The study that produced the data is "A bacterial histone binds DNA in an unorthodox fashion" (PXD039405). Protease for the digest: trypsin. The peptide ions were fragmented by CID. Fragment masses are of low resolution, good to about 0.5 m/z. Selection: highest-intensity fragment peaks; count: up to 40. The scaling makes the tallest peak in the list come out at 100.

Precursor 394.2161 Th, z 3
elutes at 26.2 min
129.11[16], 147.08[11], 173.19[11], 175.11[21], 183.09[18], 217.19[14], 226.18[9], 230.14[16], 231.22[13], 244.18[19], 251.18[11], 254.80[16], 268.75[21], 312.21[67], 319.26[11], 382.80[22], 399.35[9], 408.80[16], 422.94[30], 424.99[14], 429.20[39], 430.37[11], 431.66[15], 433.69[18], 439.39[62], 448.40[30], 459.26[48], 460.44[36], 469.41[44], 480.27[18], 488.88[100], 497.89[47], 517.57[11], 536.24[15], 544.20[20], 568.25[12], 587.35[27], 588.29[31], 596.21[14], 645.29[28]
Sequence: K(+58.01)VIHTDNAPK
Chance of being right: 0.75
Other contenders: another sequence or form [0.25]
Labelled peaks:
129.11[16] = y1-H2O+, 147.08[11] = y1+, 173.19[11] = n/a, 175.11[21] = n/a, 183.09[18] = n/a, 217.19[14] = n/a, 226.18[9] = y2-H2O+, 230.14[16] = n/a, 231.22[13] = n/a, 244.18[19] = y2+, 251.18[11] = n/a, 254.80[16] = n/a, 268.75[21] = b4++, 312.21[67] = n/a, 319.26[11] = b5++, 382.80[22] = n/a, 399.35[9] = b3+, 408.80[16] = n/a, 422.94[30] = n/a, 424.99[14] = n/a, 429.20[39] = y4+, 430.37[11] = y4+ isotope, 431.66[15] = n/a, 433.69[18] = b7++, 439.39[62] = n/a, 448.40[30] = y8++, 459.26[48] = n/a, 460.44[36] = n/a, 469.41[44] = b8++, 480.27[18] = n/a, 488.88[100] = n/a, 497.89[47] = y9++, 517.57[11] = n/a, 536.24[15] = b4+, 544.20[20] = y5+, 568.25[12] = n/a, 587.35[27] = n/a, 588.29[31] = n/a, 596.21[14] = n/a, 645.29[28] = y6+